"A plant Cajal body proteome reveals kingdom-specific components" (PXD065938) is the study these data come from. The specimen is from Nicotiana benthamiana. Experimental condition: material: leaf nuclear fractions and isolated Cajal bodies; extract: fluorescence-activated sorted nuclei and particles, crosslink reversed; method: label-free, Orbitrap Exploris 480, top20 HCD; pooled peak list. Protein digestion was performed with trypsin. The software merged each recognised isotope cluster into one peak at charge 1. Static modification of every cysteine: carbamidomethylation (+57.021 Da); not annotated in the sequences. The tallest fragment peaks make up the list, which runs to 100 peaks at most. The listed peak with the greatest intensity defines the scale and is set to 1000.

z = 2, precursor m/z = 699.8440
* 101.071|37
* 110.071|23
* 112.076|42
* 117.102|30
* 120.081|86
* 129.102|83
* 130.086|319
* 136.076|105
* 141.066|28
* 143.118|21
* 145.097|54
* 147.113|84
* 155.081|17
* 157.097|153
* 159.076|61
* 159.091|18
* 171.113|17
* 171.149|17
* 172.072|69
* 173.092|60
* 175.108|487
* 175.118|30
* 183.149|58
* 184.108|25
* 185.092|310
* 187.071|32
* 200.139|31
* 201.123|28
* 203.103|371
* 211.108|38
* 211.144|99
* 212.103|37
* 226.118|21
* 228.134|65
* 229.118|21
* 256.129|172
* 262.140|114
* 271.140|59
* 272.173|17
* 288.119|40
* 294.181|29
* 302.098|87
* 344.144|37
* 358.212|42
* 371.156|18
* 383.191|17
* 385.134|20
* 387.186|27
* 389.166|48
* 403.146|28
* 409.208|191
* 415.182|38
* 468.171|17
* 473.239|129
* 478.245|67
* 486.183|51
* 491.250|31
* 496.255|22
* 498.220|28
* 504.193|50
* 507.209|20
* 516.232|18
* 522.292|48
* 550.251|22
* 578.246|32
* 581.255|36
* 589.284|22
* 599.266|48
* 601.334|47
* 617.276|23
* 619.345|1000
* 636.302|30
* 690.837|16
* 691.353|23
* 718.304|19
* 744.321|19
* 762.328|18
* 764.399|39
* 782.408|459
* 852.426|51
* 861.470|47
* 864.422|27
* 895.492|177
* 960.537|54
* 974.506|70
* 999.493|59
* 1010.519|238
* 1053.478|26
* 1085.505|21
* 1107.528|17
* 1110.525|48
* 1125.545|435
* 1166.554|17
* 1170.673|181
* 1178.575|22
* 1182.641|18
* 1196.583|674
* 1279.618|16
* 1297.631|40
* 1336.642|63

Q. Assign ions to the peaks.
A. 619.345 [y5]; 1196.583 [y10]; 175.108 [a2]; 782.408 [y6]; 1125.545 [y9]; 203.103 [b2]; 130.086 [y1-NH3]; 185.092 [b2-H2O]; 1010.519 [y8]; 409.208 [y3]; 895.492 [y7]; 256.129 [b3-H2O]; 473.239 [internal-PLFD]; 262.140 [y2]; 136.076 [immonium Y]; 211.144 [internal-PL]; 302.098 [internal-ADD]; 120.081 [immonium F]; 147.113 [y1]; 129.102 [y1-H2O]; 159.076 [internal-AD-CO]; 173.092 [internal-TA]; 183.149 [internal-PL-CO]; 145.097 [internal-TA-CO]; 486.183 [b5-H2O]; 504.193 [b5]; 522.292 [y4]; 599.266 [b6-H2O]; 389.166 [b4]; 601.334 [y5-H2O]; 358.212 [internal-PLF]; 1297.631 [y11]; 288.119 [internal-TAD]; 764.399 [y6-H2O]; 415.182 [internal-ADDL]; 344.144 [internal-DDL]; 187.071 [internal-AD]; 403.146 [internal-TADD]; 201.123 [internal-DL-CO]; 617.276 [b6]; 589.284 [a6]; 1178.575 [y10-H2O]; 229.118 [internal-DL]; 507.209 [internal-DDLY]; 762.328 [b7-H2O]; 371.156 [b4-H2O]; 1107.528 [y9-H2O]; 155.081 [internal-TA-H2O]; 383.191 [y6-NH3++]; 690.837 [prec-H2O++]; 1279.618 [y11-H2O]

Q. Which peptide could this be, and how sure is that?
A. TTADDLYPLFDK
Estimated probability: 99%

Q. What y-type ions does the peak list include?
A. y1, y2, y3, y4, y5, y6, y7, y8, y9, y10 and y11.

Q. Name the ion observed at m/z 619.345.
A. The ion y5 gives the peak at m/z 619.345; it corresponds to the last 5 residues (PLFDK), charge 1+.

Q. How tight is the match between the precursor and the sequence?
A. Calculated m/z 699.8430 implies an error of +1.4 ppm.

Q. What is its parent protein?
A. Serine/arginine-rich splicing factor SC35-like (LOC104228745, A0A1U7WHZ4, Nicotiana sylvestris), residues 27 to 38; number of other genes with the same peptide: 2.